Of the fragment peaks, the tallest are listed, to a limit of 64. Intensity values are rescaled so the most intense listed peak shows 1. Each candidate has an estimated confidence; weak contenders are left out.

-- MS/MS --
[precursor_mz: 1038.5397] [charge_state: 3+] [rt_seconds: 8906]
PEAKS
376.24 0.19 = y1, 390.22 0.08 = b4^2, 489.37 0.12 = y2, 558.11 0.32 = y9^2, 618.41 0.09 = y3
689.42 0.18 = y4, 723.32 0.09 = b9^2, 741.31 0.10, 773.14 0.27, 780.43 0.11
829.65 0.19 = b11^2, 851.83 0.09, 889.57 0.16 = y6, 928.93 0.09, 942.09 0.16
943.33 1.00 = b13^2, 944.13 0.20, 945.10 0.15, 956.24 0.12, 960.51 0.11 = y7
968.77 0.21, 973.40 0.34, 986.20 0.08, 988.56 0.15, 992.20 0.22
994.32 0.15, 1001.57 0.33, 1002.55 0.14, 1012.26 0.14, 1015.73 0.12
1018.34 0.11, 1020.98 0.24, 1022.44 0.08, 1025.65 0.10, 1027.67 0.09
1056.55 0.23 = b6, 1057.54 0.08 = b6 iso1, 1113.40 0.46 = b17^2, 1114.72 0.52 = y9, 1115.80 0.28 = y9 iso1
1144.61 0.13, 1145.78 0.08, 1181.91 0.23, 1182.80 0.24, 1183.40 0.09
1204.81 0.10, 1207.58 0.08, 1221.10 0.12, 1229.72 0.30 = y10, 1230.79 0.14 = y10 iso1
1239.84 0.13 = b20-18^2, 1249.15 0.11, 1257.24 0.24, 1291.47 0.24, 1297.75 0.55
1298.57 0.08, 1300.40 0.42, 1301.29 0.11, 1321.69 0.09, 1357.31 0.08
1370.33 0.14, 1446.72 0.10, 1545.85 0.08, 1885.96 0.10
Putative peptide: [TMT6plex]-EYQEYNPYEVLNLDPGATVAEIK[TMT6plex]
Estimated confidence: 90%
PTMs: a TMT 6/10/11-plex tag on the N-terminus and a TMT 6/10/11-plex tag on K23; Formula: C136[13C]8H219N29[15N]2O45; Precursor mass error: -1.2 ppm; From protein: Translocation protein SEC63 homolog (SEC63, Q9UGP8); Position in protein: 99-121; Taxon: Homo sapiens; Order not shown by the fragments: E1-E4, Y5-N6, P7-E9, V10-L11, N12-L13, P15-G16, T18-V19

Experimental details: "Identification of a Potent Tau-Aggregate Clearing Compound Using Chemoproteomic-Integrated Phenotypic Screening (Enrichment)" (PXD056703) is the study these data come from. Taxonomy: Homo sapiens. The sample: strain: SH-SY5Y; material: cell lysate; extract: streptavidin enrichment of probe-labelled proteins. The proteins underwent trypsin digestion. Recorded with CID fragmentation (instrument: Orbitrap Fusion Lumos). MS2 resolution: low (0.5 m/z tolerance).